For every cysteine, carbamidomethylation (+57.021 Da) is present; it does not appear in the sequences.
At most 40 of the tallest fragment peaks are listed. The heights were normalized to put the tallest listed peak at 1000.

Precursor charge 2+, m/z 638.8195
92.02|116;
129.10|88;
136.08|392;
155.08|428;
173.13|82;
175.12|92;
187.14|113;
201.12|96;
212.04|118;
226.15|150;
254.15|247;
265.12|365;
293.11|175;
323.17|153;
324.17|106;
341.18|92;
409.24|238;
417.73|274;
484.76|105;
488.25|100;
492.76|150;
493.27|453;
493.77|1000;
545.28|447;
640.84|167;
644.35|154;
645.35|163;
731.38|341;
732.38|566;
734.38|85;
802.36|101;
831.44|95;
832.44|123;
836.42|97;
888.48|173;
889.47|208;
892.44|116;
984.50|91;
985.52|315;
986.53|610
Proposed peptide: YEPGVSVGGAGQR
Confidence: 99%
PTMs: none
Chemical formula: C54H85N17O19
Theoretical neutral mass: 1275.6208 Da
Mass error: +2.9 ppm
Matched intensity: 29%
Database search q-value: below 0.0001
Protein's organism: Pseudomonas aeruginosa
Neutral mass: 1275.624 Da
Order taken from the database: Y1-E2, P3-V5, G9-Q12
Assigned peaks: 136.08 Imm-Y, 175.12 y(1), 254.15 int(PGV), 265.12 a(2), 293.11 b(2), 341.18 int(PGVS), 488.25 y(5), 492.76 y(11) 2+, 545.28 y(6), 644.35 y(7), 731.38 y(8), 984.50 y(11)

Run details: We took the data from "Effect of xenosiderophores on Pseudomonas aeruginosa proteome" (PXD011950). Taxon: Pseudomonas aeruginosa PAO1. Sample conditions: strain: PAO1; material: cell lysate; medium: iron-starvation medium. Enzyme used for proteolysis: trypsin. The mass spectrometer was Q Exactive.